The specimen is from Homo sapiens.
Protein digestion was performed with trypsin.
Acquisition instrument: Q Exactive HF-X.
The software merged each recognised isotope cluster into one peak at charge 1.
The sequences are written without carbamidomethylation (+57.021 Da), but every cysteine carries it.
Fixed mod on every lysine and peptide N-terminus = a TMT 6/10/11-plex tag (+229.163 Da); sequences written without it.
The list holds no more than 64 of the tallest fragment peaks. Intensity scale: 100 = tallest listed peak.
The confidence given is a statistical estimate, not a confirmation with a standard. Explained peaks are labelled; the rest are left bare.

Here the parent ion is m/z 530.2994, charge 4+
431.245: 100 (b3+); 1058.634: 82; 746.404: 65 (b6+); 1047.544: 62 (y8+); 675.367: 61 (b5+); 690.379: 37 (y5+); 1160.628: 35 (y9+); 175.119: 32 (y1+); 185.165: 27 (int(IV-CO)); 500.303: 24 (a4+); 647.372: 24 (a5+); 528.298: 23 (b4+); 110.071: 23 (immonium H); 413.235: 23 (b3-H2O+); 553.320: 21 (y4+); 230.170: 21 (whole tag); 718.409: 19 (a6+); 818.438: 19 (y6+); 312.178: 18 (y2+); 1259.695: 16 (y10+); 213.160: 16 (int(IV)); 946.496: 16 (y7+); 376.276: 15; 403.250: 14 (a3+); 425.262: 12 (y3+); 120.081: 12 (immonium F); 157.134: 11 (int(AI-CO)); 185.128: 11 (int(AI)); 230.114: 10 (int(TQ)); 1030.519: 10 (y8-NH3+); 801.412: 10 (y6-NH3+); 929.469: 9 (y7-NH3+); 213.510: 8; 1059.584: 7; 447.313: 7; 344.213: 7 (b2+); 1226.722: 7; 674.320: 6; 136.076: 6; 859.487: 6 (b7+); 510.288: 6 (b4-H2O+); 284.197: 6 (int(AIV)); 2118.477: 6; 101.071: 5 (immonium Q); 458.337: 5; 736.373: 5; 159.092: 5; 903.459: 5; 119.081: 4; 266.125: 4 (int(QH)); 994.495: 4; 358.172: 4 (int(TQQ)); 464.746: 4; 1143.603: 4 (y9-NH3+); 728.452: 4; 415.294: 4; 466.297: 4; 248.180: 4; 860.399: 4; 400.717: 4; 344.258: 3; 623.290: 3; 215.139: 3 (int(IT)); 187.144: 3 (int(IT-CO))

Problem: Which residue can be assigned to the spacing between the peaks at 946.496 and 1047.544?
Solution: Observed difference: 101.048. Matching residue: threonine (T). Residue mass: 101.048.

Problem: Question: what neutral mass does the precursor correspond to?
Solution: Mass (neutral) 2117.168 Da, computed as (m/z − 1.00728) × 4.

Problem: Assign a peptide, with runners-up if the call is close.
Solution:
#1 GGSPFAIVITQQHQIHR (0.99)